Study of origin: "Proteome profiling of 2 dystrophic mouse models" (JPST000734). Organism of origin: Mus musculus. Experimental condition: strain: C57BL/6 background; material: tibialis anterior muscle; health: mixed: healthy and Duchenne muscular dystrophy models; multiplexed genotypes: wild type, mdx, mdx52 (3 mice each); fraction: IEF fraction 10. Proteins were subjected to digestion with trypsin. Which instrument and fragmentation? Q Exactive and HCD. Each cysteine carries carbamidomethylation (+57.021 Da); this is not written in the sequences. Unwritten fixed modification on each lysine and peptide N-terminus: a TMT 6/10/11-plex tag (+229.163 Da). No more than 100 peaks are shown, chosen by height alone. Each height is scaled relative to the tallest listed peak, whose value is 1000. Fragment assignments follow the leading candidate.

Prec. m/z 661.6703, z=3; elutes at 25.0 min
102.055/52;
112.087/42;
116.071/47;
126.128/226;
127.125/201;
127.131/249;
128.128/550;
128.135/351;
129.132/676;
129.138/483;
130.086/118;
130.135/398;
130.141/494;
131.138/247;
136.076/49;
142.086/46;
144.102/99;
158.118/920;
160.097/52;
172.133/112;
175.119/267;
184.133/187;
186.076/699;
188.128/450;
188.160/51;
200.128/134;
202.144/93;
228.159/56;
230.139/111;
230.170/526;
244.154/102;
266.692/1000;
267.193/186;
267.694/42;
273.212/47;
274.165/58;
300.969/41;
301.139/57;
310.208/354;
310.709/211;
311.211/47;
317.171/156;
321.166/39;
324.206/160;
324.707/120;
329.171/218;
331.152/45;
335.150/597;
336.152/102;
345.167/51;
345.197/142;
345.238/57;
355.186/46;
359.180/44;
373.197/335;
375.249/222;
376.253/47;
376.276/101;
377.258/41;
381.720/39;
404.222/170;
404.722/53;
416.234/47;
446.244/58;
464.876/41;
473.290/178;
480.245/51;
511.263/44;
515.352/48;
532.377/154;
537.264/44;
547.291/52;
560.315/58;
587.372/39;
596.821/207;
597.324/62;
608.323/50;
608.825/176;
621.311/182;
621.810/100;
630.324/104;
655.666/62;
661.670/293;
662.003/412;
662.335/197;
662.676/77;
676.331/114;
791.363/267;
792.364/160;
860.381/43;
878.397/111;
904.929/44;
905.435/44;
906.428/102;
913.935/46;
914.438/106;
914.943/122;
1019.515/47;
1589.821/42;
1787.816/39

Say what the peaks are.
175.119 y1 +R, 532.377 y2 +K, 266.692 y2^2, 324.206 y3^2 +D, 381.720 y4^2 +D, 596.821 y8^2, 345.197 b1 +D, 446.244 b2 +T, 547.291 b3 +T, 676.331 b4 +E, 791.363 b5 +D, 878.397 b6 +S, 515.352 y2-NH3, 860.381 b6-H2O, 655.666 p-H2O^3, 661.670 p^3, 102.055 E immonium, 112.087 R-NH3 immonium, 230.170 intact tag, 126.128 tag reporter, 127.125 tag reporter, 127.131 tag reporter, 128.128 tag reporter, 128.135 tag reporter, 129.132 tag reporter, 129.138 tag reporter, 130.135 tag reporter, 130.141 tag reporter, 131.138 tag reporter, 267.193 y2^2 13C, 267.694 y2^2 13C2, 324.707 y3^2 13C, 597.324 y8^2 13C, 662.003 p^3 13C, 662.335 p^3 13C2, 662.676 p^3 13C3, 792.364 b5 13C

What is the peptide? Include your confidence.
DTTEDSITEDDKR
Reliability: 0.99

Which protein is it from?
Overexpressed in colon carcinoma 1 protein homolog (P0C913), residues 23 to 35 (not unique: other genes encoding it, 1).

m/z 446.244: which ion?
That peak, m/z 446.244, is b2: the first 2 residues (DT), charge 1+.